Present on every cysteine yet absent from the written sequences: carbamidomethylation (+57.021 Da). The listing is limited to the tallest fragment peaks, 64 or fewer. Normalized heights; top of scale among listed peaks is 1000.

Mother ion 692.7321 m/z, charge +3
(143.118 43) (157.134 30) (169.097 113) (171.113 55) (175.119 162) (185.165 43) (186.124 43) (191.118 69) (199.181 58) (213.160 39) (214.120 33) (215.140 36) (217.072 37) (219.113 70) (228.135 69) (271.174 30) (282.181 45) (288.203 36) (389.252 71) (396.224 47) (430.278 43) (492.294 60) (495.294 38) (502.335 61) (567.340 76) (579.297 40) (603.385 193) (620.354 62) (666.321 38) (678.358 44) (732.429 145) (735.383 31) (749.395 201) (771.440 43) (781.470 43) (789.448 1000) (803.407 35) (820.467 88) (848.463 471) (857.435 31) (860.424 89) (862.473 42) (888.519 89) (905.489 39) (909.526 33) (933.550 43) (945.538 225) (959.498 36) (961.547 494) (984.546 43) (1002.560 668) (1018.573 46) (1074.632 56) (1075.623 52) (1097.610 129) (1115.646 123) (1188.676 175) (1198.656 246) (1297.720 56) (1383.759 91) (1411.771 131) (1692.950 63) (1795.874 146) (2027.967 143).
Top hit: GLLAHQEVLLGGVGETLTIR
Assignment confidence: firm
PTMs: none
Monoisotopic mass: 2075.1739 Da
Mass error: +0.3 ppm
Explained intensity: 69%
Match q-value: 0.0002
From protein: 4-hydroxy-tetrahydrodipicolinate reductase (dapB, A0ABY3YY15)
Residues: 194-213
Stretches of unproven order: G1-L2, L3-H5
Labelled peaks:
143.118 a2
171.113 b2
175.119 y1
185.165 VL-CO internal
186.124 y3-H2O++
213.160 VL internal
214.120 GGV internal
215.140 TL internal
228.135 LGG internal
271.174 y2-NH3
288.203 y2
389.252 y3
492.294 b5
502.335 y4
603.385 y5
620.354 b6
732.429 y6
749.395 b7
771.440 y7-H2O
789.448 y7
820.467 a8
848.463 b8
888.519 y8
933.550 a9
945.538 y9
961.547 b9
984.546 y10-H2O
1002.560 y10
1074.632 b10
1115.646 y11
1188.676 b12

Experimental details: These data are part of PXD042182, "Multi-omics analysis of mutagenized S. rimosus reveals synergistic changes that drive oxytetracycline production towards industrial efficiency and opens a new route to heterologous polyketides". Taxon: Streptomyces rimosus subsp. rimosus. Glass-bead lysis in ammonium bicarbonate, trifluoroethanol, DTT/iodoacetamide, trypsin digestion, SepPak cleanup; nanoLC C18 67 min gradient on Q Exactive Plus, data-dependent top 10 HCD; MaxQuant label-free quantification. The sample: material: cells. Digest: trypsin. The peak lists were processed by MaxQuant, which moves fragments of known charge to their 1+ m/z.